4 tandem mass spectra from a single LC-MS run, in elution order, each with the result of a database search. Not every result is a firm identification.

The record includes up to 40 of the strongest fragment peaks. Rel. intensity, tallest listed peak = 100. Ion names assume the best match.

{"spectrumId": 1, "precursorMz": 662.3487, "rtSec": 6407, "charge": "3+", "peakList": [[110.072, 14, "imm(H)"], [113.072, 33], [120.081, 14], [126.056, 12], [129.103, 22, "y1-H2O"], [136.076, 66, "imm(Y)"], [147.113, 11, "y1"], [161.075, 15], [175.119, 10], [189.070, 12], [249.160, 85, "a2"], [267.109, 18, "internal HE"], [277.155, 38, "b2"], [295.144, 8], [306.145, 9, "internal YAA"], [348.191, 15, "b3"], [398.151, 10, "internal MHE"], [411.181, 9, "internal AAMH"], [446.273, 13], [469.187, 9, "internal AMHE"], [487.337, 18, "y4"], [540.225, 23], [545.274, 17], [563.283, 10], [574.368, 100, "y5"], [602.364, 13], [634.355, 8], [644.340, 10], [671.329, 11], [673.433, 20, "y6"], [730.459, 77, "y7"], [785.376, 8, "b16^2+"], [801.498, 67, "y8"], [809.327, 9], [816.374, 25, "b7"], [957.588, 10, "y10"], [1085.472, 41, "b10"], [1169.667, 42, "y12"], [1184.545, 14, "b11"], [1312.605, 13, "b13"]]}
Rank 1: LYAAMHEPDGVAGVSAIRK
P(correct): 99%
Other possibilities: none
Mods: none
Precursor neutral mass: 1984.024 Da

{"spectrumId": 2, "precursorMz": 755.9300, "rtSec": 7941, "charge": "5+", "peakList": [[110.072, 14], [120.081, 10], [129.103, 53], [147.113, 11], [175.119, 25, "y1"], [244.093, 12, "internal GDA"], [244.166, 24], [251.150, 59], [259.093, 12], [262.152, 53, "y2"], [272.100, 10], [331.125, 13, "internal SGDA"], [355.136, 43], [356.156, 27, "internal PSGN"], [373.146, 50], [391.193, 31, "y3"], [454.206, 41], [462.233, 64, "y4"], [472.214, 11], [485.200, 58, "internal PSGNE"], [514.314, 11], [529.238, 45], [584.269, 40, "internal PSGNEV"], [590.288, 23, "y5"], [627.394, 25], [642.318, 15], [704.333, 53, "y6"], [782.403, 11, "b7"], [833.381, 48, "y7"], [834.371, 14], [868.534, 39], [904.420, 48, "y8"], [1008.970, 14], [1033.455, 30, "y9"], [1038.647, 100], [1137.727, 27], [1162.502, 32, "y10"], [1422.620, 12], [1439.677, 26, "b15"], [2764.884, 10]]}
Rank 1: AKQEPEVNGGSGDAVPSGNEVSEN[Deamidated]MEEEAENQAESR
P(correct): 40%
Other possibilities: AKQEPEVNGGSGDAVPSGN[Deamidated]EVSENMEEEAENQAESR - 35%; AKQEPEVN[Deamidated]GGSGDAVPSGNEVSENMEEEAENQAESR - 5%
These differ only in where the modification sits.
Precursor neutral mass: 3774.614 Da

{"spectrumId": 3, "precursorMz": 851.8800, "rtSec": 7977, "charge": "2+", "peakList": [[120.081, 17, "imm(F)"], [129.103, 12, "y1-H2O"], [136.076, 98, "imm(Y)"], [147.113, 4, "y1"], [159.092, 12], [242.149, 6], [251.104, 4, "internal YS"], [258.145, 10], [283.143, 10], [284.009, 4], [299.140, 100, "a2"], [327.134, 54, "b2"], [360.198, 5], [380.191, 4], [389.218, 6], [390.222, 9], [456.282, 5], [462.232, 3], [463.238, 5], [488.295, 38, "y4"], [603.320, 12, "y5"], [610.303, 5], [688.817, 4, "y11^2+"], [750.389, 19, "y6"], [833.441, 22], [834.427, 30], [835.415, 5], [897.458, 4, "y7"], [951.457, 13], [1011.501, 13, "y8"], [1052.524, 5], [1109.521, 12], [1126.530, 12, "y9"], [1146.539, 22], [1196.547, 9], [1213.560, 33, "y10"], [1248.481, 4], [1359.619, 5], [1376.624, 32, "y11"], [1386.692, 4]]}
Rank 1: YYYSDNFFDGQRK
P(correct): 99%
Other possibilities: none
Mods: none
Precursor neutral mass: 1701.745 Da

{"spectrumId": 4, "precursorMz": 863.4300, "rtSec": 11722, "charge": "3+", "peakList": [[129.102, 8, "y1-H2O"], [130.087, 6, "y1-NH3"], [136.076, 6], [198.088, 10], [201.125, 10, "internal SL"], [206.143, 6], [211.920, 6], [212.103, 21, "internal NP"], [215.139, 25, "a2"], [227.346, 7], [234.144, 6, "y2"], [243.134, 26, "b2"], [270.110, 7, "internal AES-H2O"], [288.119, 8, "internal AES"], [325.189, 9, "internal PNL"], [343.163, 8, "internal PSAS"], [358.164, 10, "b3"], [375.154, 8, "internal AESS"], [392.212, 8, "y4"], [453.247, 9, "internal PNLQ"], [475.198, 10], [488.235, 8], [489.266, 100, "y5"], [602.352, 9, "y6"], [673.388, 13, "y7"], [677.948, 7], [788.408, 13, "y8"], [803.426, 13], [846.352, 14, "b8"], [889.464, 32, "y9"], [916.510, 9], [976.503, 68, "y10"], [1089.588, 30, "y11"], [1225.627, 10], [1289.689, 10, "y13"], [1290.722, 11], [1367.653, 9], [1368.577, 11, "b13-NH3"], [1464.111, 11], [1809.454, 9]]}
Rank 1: LEDAESSNPNLQSLLSTDALPSASK via the M+1 peak
P(correct): 65%
Other possibilities: LEDAESSNPN[Deamidated]LQSLLSTDALPSASK - 10%; LEDAESSNPNLQ[Deamidated]SLLSTDALPSASK - 10%
Precursor neutral mass: 2587.268 Da (M+1 peak)

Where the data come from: Organism(s): Homo sapiens. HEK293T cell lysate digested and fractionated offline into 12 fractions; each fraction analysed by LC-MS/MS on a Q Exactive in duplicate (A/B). Experimental condition: strain: HEK293T; material: cells; method: Q Exactive, data-dependent MS/MS. Digest: trypsin. Method used for fragmentation: HCD.